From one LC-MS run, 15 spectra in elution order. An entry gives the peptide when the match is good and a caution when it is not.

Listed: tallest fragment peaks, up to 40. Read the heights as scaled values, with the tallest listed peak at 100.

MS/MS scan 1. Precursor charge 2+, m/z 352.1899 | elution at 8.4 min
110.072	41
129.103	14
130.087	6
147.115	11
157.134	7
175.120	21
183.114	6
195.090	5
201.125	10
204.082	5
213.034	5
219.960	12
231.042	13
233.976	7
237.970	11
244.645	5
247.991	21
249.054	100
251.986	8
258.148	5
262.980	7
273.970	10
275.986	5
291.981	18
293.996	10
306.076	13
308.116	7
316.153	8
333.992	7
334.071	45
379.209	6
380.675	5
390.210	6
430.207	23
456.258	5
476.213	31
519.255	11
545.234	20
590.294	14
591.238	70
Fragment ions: 175.120 = y1 +R, 390.210 = y4 +AGS, 519.255 = y5 +E, 590.294 = y6 +A, 157.134 = a2
Best match: IAEAGSR
Assignment confidence: fairly confident

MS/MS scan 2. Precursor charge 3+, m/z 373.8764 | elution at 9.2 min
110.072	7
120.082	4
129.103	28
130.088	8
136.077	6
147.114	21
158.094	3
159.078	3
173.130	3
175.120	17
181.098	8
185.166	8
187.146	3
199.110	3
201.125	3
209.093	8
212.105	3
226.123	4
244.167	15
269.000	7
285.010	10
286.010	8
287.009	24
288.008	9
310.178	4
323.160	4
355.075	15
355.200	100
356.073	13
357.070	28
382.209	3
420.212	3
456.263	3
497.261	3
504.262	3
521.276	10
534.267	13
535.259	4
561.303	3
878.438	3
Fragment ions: 147.114 = y1 +K, 310.178 = y2 +Y, 521.276 = y4 +PN, 382.209 = y6++ +NK, 878.438 = y7 +D, 129.103 = y1-H2O, 130.088 = y1-NH3, 136.077 = immonium Y
Best match: LKDNKPNYK
Assignment confidence: fairly confident

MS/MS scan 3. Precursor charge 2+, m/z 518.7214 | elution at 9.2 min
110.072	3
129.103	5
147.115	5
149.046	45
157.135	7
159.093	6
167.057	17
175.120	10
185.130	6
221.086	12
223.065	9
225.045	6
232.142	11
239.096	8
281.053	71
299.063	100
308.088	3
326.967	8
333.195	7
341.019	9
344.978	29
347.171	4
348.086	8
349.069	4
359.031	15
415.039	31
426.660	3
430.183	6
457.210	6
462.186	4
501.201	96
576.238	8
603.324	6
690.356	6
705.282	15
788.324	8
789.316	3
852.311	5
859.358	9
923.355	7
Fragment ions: 175.120 = y1 +R, 232.142 = y2 +G, 347.171 = y3 +D, 462.186 = y4 +D, 576.238 = y5 +N, 705.282 = y6 +E, 852.311 = y7 +M[Oxidation], 426.660 = y7++, 923.355 = y8 +A, 185.130 = b2 +IA, 788.324 = y7-CH4SO, 859.358 = y8-CH4SO, 157.135 = a2
Best match: IAM[Oxidation]ENDDGR
Assignment confidence: fairly confident

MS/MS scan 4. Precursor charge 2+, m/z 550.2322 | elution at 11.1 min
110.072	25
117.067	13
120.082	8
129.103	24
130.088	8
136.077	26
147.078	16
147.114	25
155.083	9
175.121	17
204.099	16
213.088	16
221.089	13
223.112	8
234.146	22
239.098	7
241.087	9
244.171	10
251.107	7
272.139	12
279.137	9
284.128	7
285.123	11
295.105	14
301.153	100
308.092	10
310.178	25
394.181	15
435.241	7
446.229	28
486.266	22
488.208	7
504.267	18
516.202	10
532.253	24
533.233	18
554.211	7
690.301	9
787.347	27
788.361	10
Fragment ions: 147.114 = y1 +K, 234.146 = y2 +S, 446.229 = y4 +PD, 690.301 = y6 +DE, 787.347 = y7 +P, 394.181 = y7++, 129.103 = y1-H2O, 130.088 = y1-NH3, 279.137 = y5-H2O++, 295.105 = b4-H2O, 554.211 = int PDEPD
Best match: [Gln->pyro-Glu]-QGGSPDEPDSK
Assignment confidence: confident

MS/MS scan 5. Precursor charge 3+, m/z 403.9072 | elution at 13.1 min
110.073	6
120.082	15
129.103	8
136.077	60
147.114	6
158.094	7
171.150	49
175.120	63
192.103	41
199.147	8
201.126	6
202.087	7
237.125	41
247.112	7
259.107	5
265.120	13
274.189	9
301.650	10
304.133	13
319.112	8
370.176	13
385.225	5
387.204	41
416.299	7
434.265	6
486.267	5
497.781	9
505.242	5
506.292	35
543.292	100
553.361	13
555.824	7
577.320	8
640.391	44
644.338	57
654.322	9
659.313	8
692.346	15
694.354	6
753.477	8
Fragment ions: 175.120 = y1 +R, 416.299 = y3 +KL, 553.361 = y4 +H, 640.391 = y5 +S, 753.477 = y6 +I, 434.265 = y7++ +N, 506.292 = y9++ +GS, 555.824 = y10++ +V, 199.147 = b2 +VV, 158.094 = y1-NH3, 497.781 = y9-NH3++, 171.150 = a2, 259.107 = int GSN, 110.073 = immonium H
Best match: VVGSNISHKLR
Assignment confidence: confident
Probably mixed in: YTGVPDR (2+), giving 265.120 = b2, 387.204 = y3, 486.267 = y4, 543.292 = y5, 644.338 = y6

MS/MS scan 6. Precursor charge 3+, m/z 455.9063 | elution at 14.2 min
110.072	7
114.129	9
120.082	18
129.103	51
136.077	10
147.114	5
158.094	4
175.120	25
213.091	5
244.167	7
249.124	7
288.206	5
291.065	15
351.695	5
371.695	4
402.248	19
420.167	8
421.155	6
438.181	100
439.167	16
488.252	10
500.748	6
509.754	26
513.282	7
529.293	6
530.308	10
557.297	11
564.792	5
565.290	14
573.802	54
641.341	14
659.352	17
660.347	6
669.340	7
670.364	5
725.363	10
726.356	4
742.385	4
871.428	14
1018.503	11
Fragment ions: 147.114 = y1 +K, 725.363 = y6, 513.282 = b4, 641.341 = b5 +Q, 129.103 = y1-H2O, 110.072 = immonium H
Best match: KQQQQQQQGHK
Assignment confidence: tentative

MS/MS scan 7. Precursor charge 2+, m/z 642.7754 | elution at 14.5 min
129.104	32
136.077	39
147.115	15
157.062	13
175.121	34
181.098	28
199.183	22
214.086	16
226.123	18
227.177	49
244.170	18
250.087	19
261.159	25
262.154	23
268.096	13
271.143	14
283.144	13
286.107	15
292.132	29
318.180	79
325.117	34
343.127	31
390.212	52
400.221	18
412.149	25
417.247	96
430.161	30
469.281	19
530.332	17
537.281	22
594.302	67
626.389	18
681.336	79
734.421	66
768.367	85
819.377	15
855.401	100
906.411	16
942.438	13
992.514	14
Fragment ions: 175.121 = y1 +R, 262.154 = y2 +S, 390.212 = y4 +GA, 537.281 = y5 +F, 594.302 = y6 +G, 681.336 = y7 +S, 768.367 = y8 +S, 855.401 = y9 +S, 942.438 = y10 +S, 286.107 = b3 +[Gln->pyro-Glu]-QSS, 343.127 = b4 +G, 430.161 = b5 +S, 268.096 = b3-H2O, 325.117 = b4-H2O, 412.149 = b5-H2O, 292.132 = int SGF
Best match: [Gln->pyro-Glu]-QSSGSSSSGFGASR
Assignment confidence: confident

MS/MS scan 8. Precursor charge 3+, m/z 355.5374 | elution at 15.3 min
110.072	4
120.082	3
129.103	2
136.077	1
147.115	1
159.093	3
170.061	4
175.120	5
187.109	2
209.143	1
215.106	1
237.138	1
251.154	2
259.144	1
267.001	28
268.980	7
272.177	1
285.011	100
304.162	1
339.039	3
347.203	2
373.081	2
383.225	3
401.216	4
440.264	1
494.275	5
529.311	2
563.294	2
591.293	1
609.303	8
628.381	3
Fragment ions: 175.120 = y1 +R, 304.162 = y2 +E, 401.216 = y3 +P, 529.311 = y4 +K, 628.381 = y5 +V, 383.225 = y6++ +H, 272.177 = a2, 110.072 = immonium H, 159.093 = immonium W
Best match: WIHVKPER
Assignment confidence: fairly confident

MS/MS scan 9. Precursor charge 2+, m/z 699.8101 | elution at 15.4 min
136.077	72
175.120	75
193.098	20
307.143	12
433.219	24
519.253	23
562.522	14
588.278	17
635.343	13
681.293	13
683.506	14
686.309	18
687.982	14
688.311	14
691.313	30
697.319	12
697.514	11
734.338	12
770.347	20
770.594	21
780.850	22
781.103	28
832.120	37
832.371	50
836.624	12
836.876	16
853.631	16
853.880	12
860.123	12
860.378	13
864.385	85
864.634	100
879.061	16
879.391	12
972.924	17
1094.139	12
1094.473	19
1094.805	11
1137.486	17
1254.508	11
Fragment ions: 175.120 = y1 +R, 519.253 = y4 +NTE, 136.077 = immonium Y
Best match: SDYADQSLNTER
Assignment confidence: tentative

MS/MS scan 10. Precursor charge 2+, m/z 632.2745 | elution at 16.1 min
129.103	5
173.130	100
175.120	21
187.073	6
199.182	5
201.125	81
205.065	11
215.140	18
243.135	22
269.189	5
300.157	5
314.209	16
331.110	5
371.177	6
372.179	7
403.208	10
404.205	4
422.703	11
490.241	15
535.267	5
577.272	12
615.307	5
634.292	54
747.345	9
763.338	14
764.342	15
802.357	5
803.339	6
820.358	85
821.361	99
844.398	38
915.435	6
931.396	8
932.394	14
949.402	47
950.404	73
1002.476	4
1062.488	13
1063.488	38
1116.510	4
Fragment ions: 175.120 = y1 +R, 535.267 = y4 +SSW, 747.345 = y6 +PD, 844.398 = y7 +P, 422.703 = y7++, 915.435 = y8 +A, 1002.476 = y9 +S, 1116.510 = y11 +GG, 205.065 = b2 +M[Oxidation]G, 331.110 = b4-H2O
Best match: M[Oxidation]GGSAPPDSSWR
Assignment confidence: fairly confident
Probably mixed in: SLLEGEGSSGGGGR (2+), giving 201.125 = b2, 314.209 = b3, 403.208 = y5, 490.241 = y6, 577.272 = y7, 634.292 = y8, 763.338 = y9, 820.358 = y10, 949.402 = y11, 1062.488 = y12

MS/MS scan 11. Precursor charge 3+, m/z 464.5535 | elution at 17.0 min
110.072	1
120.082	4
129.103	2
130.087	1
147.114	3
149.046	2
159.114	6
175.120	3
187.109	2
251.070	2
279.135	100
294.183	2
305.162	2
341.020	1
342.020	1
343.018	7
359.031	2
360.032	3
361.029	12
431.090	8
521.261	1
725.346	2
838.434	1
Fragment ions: 147.114 = y1 +K, 521.261 = y5, 725.346 = y7 +GF, 838.434 = y8 +L, 129.103 = y1-H2O, 130.087 = y1-NH3, 110.072 = immonium H, 120.082 = immonium F
Best match: EEASHLGFSATDK
Assignment confidence: fairly confident

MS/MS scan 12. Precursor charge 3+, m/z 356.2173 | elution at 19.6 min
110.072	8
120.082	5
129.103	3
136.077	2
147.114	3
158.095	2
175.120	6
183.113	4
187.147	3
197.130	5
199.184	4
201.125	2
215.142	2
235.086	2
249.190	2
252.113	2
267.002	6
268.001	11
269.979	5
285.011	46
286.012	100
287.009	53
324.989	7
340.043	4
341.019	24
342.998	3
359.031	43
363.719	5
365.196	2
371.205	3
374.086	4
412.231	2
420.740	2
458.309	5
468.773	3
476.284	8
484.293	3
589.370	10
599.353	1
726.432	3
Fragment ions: 175.120 = y1 +R, 476.284 = y4 +STL, 589.370 = y5 +L, 726.432 = y6 +H, 363.719 = y6++, 420.740 = y7++ +N, 158.095 = y1-NH3, 412.231 = y7-NH3++, 468.773 = y8-NH3++, 199.184 = a2, 110.072 = immonium H
Best match: ILNHLSTLR
Assignment confidence: fairly confident

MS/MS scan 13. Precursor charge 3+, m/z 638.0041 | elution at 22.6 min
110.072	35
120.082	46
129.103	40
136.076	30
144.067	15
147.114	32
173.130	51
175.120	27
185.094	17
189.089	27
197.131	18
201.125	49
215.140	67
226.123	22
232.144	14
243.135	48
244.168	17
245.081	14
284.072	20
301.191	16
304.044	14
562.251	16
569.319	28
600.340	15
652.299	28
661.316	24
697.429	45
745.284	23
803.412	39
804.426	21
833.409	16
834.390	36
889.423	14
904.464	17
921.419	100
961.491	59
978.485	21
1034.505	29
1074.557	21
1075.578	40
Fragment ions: 147.114 = y1 +K, 562.251 = y5, 661.316 = y6 +V, 889.423 = y8 +DL, 697.429 = b7, 129.103 = y1-H2O, 201.125 = y2-NH3
Best match: KPISALSPQTDLVDDNAK
Assignment confidence: fairly confident

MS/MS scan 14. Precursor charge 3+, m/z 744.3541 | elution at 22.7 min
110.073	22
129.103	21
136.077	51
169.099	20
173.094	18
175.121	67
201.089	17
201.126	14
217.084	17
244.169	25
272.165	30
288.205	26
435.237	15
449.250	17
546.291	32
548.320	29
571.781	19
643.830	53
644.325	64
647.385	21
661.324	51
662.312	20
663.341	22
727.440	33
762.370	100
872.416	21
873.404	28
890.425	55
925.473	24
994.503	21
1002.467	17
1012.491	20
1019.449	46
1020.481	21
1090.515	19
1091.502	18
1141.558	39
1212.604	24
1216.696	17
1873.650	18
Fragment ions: 175.121 = y1 +R, 288.205 = y2 +L, 546.291 = y4 +EE, 661.324 = y5 +D, 762.370 = y6 +T, 890.425 = y7 +Q, 1019.449 = y8 +E, 1090.515 = y9 +A, 435.237 = b4, 548.320 = b5 +I, 647.385 = b6 +V, 925.473 = b8 +DY, 1012.491 = b9 +S, 1141.558 = b10 +E, 1212.604 = b11 +A, 872.416 = y7-H2O, 873.404 = y7-NH3, 994.503 = b9-H2O, 662.312 = b12-H2O++, 1020.481 = b18-NH3++, 173.094 = int EA-CO, 201.089 = int EA, 217.084 = int SE, 449.250 = int PTHI, 110.073 = immonium H, 136.077 = immonium Y
Best match: VPTHIVDYSEAEQTDEELR
Assignment confidence: confident

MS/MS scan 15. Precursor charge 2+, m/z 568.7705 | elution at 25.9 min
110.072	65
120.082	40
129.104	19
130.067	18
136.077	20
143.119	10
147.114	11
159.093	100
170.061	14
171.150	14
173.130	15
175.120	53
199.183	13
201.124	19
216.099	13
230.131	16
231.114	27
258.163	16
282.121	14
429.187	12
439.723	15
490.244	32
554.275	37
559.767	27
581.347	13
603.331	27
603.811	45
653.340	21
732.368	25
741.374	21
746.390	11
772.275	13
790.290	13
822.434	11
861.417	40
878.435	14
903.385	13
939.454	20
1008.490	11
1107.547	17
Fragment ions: 175.120 = y1 +R, 490.244 = y3 +WE, 603.331 = y4 +I, 732.368 = y5 +E, 861.417 = y6 +E, 1008.490 = y7 +F, 559.767 = p-H2O++, 120.082 = immonium F, 159.093 = immonium W
Best match: QFEEIWER
Assignment confidence: confident

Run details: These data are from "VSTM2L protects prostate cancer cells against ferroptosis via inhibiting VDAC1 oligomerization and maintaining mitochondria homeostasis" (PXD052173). Organism: Homo sapiens. The sample: strain: LNCaP; material: cells; health: prostate cancer; genotype: overexpression of Flag-VDAC1; treatment: anti-Flag pull-down of VDAC1; extract: anti-Flag immunoprecipitate, gel bands. The sample was digested using trypsin. The peptide ions were fragmented by HCD; the mass spectrometer was Q Exactive HF.